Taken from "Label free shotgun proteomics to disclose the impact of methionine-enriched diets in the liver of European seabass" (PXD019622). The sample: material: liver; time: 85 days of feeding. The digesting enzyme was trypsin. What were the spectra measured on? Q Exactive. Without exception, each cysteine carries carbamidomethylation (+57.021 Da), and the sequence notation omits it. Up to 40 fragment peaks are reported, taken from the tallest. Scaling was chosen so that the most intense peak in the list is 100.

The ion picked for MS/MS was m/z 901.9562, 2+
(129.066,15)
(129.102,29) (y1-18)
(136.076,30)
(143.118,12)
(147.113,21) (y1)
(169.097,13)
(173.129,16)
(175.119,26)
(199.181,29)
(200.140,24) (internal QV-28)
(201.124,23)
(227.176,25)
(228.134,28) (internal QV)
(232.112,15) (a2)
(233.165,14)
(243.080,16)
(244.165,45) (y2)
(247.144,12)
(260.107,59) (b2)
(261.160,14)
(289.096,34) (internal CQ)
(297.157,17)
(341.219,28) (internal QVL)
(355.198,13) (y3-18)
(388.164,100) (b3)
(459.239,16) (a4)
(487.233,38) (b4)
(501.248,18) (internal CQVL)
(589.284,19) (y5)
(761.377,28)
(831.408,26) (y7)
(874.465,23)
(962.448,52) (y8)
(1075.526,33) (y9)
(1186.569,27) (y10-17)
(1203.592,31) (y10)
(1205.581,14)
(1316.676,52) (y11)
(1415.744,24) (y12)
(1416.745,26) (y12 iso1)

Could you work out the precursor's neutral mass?
Computed: 1801.898 Da. Method: (m/z − 1.00728) × 2.

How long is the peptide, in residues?
A total of 15 residues.

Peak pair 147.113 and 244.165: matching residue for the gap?
Difference 97.052, in line with proline (P) (residue mass 97.053).

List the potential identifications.
VCQVLQLMELTDEPK, very strong

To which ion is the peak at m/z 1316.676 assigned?
The ion observed at m/z 1316.676 is y11. It represents the last 11 residues (LQLMELTDEPK), charge 1+.

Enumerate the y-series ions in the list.
y1, y2, y5, y7, y8, y9, y10, y11 and y12.